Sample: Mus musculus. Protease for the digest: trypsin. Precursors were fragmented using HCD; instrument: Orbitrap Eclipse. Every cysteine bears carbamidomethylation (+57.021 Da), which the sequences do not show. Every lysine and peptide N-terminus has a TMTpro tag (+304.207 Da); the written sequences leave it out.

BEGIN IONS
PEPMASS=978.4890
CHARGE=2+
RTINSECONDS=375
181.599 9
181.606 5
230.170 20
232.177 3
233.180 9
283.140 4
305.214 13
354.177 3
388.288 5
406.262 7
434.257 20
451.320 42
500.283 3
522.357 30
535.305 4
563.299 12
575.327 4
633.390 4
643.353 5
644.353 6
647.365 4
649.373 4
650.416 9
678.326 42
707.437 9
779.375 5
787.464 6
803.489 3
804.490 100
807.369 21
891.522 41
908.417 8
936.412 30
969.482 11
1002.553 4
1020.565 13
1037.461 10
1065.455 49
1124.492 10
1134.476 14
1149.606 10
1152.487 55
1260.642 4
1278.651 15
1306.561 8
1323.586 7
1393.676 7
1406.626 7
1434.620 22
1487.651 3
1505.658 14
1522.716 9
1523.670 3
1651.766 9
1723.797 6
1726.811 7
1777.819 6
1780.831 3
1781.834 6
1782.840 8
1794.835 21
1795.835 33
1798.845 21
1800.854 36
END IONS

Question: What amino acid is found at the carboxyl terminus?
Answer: The residue is lysine (K).

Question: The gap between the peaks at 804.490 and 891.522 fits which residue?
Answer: Peak-to-peak difference 87.032; matches serine (S), residue mass 87.032.

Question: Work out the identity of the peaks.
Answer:
m/z 451.320: y(1)
m/z 522.357: y(2)
m/z 650.416: y(3)
m/z 707.437: y(4)
m/z 804.490: y(5)
m/z 891.522: y(6)
m/z 1020.565: y(7)
m/z 1149.606: y(8)
m/z 1278.651: y(9)
m/z 1393.676: y(10)
m/z 1522.716: y(11)
m/z 434.257: b(1)
m/z 563.299: b(2)
m/z 678.326: b(3)
m/z 807.369: b(4)
m/z 936.412: b(5)
m/z 1065.455: b(6)
m/z 1152.487: b(7)
m/z 1306.561: b(9)
m/z 1434.620: b(10)
m/z 1505.658: b(11)
m/z 633.390: y(3)-NH3
m/z 787.464: y(5)-NH3
m/z 1002.553: y(7)-H2O
m/z 1260.642: y(9)-H2O
m/z 1134.476: b(7)-H2O
m/z 1487.651: b(11)-H2O
m/z 406.262: a(1)
m/z 535.305: a(2)
m/z 779.375: a(4)
m/z 908.417: a(5)
m/z 1037.461: a(6)
m/z 1124.492: a(7)
m/z 1406.626: a(10)
m/z 969.482: precursor-H2O^2+
m/z 283.140: internal PGQ
m/z 354.177: internal PGQA
m/z 305.214: intact tag

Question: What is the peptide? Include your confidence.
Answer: EEDEEESPGQAK
Confidence: 0.99
Competing matches: none in contention

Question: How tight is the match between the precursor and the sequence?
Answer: Theory gives m/z 978.4881; the error is then +0.9 ppm.